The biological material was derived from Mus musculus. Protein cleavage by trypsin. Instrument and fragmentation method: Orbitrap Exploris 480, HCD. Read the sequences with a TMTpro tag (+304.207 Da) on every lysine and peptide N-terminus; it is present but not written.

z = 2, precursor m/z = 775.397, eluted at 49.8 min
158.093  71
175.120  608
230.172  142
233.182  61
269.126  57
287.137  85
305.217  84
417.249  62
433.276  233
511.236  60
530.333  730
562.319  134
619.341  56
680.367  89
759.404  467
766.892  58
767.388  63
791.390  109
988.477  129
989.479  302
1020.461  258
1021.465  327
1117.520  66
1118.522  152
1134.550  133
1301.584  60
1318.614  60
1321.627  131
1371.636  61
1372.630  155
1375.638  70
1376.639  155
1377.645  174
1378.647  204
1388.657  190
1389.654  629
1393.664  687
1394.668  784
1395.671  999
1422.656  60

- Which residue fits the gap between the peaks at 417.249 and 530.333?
  Peak-to-peak difference 113.084; matches leucine or isoleucine (L/I), residue mass 113.084.

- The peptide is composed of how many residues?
  The peptide has 11 residues.

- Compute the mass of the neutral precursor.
  First m/z − 1.00728, then × 2: 1548.779 Da.

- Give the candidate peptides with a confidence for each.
  #1 QEGGDNDLIER, very high

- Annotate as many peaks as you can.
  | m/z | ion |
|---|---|
| 530.33 | y4 |
| 175.12 | y1 |
| 759.40 | y6 |
| 1021.47 | b7 M+1 |
| 1020.46 | b7 |
| 433.28 | b1 |
| 562.32 | b2 |
| 988.48 | y9 |
| 791.39 | b5 |
| 287.14 | y2-NH3 |
| 305.22 | whole tag |
| 158.09 | y1-NH3 |
| 1117.52 | y10 |
| 417.25 | y3 |
| 619.34 | b3 |

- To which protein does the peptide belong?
  Adenylosuccinate lyase (Adsl, P54822), residues 416 to 426.

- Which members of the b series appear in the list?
  b1, b2, b3, b5 and b7.